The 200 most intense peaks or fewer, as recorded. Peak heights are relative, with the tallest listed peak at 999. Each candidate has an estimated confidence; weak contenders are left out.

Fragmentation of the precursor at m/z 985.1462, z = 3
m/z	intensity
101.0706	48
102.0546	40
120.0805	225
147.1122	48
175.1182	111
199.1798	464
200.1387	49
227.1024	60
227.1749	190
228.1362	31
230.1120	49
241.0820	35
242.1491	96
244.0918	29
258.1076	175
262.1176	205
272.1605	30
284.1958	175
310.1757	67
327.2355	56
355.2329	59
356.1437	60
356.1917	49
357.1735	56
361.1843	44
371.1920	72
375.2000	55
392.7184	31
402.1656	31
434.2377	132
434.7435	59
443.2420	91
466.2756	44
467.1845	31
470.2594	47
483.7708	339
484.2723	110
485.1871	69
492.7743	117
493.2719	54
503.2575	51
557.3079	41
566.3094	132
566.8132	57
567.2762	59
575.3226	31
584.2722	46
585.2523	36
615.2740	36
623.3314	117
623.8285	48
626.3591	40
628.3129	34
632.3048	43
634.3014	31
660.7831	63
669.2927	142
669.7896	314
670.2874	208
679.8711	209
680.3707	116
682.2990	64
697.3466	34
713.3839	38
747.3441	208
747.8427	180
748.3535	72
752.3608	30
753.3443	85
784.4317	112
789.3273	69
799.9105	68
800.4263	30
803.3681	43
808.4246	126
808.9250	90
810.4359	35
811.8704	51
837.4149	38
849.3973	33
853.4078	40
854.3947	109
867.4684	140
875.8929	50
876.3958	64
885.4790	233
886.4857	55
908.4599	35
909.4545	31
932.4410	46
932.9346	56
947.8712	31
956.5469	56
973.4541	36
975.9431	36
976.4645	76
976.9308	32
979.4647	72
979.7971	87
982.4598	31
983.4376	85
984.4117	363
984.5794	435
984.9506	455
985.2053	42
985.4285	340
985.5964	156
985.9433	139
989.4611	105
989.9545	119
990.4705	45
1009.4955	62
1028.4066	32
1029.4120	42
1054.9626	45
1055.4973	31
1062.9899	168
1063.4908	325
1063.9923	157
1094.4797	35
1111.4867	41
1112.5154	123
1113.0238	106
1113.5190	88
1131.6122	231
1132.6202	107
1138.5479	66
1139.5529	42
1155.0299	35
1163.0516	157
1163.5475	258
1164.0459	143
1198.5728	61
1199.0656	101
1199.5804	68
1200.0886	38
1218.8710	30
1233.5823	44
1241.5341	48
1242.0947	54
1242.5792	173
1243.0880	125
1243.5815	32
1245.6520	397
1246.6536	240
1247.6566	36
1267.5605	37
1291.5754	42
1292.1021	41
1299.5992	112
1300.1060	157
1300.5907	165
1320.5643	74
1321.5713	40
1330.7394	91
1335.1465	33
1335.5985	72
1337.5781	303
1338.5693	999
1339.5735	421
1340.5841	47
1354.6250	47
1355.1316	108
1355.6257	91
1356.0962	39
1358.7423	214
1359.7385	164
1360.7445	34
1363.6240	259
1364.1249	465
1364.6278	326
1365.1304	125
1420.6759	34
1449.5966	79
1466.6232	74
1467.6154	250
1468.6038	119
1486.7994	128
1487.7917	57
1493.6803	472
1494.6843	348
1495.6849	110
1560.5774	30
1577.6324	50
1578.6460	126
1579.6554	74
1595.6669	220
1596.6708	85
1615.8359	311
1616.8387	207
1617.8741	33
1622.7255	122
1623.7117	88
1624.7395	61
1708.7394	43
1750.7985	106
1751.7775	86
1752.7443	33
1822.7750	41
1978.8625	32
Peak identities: 147.1122 y1+ +K, 310.1757 y2+ +Y, 567.2762 y4+ +QE, 682.2990 y5+ +N[+0.9840], 753.3443 y6+ +A, 854.3947 y7+ +T, 983.4376 y8+ +E, 1338.5693 y11+ +PEE, 669.7896 y11++, 1467.6154 y12+ +E, 1595.6669 y13+ +Q, 1708.7394 y14+ +I, 1822.7750 y15+ +N, 626.3591 b6+, 713.3839 b7+ +S, 784.4317 b8+ +A, 392.7184 b8++, 885.4790 b9+ +T, 443.2420 b9++, 492.7743 b10++ +V, 1131.6122 b11+ +F, 566.3094 b11++, 1245.6520 b12+ +N, 623.3314 b12++, 1358.7423 b13+ +I, 679.8711 b13++, 1486.7994 b14+ +Q, 1615.8359 b15+ +E, 808.4246 b15++, 1320.5643 y11-H2O+, 660.7831 y11-H2O++, 1449.5966 y12-H2O+, 1578.6460 y13-NH3+, 789.3273 y13-H2O++, 976.9308 y16-NH3++, 867.4684 b9-H2O+, 434.2377 b9-H2O++, 483.7708 b10-H2O++, 557.3079 b11-H2O++, 799.9105 b15-NH3++, 1330.7394 a13+, 979.4647 precursor-NH3+++, 199.1798 int LL-CO, 200.1387 int NI-CO, 227.1024 int EP, 227.1749 int LL, 228.1362 int NI, 230.1120 int QE-CO, 242.1491 int IQ, 244.0918 int N[+0.9840]Q, 258.1076 int QE, 262.1176 int FN, 272.1605 int ATV, 284.1958 int LLG, 355.2329 int LLGA, 356.1437 int EPE, 356.1917 int NIQ, 357.1735 int LGAD, 361.1843 int VFN, 371.1920 int IQE, 375.2000 int FNI, 485.1871 int EPEE, 503.2575 int FNIQ, 101.0706 imm(Q), 102.0546 imm(E), 120.0805 imm(F), 434.7435 b9-H2O++ isotope, 484.2723 b10-H2O++ isotope, 493.2719 b10++ isotope, 566.8132 b11++ isotope, 623.8285 b12++ isotope, 670.2874 y11++ isotope, 680.3707 b13++ isotope, 808.9250 b15++ isotope, 886.4857 b9+ isotope, 979.7971 precursor-NH3+++ isotope, 1132.6202 b11+ isotope, 1246.6536 b12+ isotope, 1247.6566 b12+ 2nd isotope, 1321.5713 y11-H2O+ isotope, 1339.5735 y11+ isotope, 1340.5841 y11+ 2nd isotope, 1359.7385 b13+ isotope, 1360.7445 b13+ 2nd isotope, 1487.7917 b14+ isotope, 1579.6554 y13-NH3+ isotope, 1596.6708 y13+ isotope, 1616.8387 b15+ isotope
Match: RLLGADSATVFNIQEPEEETAN[+0.9840]QEYK, 0.85
Molecular formula: C127H197N33O48 | Theoretical neutral mass: 2952.3989 Da | Cleavages seen: 17 of 25 | Taxon: Homo sapiens

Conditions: The sample was prepared from Homo sapiens. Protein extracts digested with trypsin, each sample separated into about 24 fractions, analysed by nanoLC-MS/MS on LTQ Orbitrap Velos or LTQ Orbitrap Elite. The digest was prepared with trypsin. The peptide ions were fragmented by HCD.